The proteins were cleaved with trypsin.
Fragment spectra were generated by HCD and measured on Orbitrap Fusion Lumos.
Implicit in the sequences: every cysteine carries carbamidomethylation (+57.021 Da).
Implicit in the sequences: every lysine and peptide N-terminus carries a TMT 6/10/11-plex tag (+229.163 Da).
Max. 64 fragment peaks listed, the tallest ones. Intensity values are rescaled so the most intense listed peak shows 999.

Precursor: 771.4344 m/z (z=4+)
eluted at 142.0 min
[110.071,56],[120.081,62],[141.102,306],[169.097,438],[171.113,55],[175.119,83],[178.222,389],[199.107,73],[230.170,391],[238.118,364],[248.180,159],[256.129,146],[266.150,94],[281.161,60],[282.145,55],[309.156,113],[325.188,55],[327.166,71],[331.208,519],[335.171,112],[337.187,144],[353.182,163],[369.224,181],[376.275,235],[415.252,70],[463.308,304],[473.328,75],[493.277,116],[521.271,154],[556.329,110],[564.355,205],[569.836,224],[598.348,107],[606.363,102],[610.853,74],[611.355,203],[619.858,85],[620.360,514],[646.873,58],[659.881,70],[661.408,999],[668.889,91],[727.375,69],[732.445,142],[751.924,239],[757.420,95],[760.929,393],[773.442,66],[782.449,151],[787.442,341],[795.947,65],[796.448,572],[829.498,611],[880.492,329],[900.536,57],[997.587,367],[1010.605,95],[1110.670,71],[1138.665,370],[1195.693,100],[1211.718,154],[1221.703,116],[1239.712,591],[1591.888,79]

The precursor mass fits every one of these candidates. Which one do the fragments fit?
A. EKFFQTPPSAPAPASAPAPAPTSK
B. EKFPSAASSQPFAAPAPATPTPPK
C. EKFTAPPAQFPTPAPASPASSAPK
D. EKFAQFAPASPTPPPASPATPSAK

Candidate A, EKFFQTPPSAPAPASAPAPAPTSK. Ion types: b and y; matched: 20 for A, 4 for B, 2 for C and 3 for D.

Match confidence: firm, 98%
Interpreted peaks: 661.408 y4, 829.498 y6, 1239.712 b6, 796.448 b10^2, 331.208 y4^2, 620.360 b6^2, 169.097 internal AP, 760.929 b9^2, 230.170 intact tag, 1138.665 b5, 997.587 y8, 238.118 internal PSA-18, 787.442 b10-18^2, 880.492 b12^2, 141.102 internal AP-28, 463.308 y2, 751.924 b9-18^2, 376.275 y1, 569.836 b5^2, 564.355 y3, 611.355 b6-18^2, 353.182 internal PPSA, 1211.718 a6, 521.271 internal PPSAPA, 256.129 internal PSA, 337.187 internal APAP, 732.445 y5, 1221.703 b6-18, 309.156 internal QTP-18, 1010.605 b4, 266.150 internal PAP, 668.889 b7^2, 1591.888 b10, 199.107 internal TP, 327.166 internal QTP, 1110.670 a5, 415.252 y6^2, 659.881 b7-18^2, 120.081 Imm-F, 900.536 y7, 282.145 internal PPS, 171.113 internal TP-28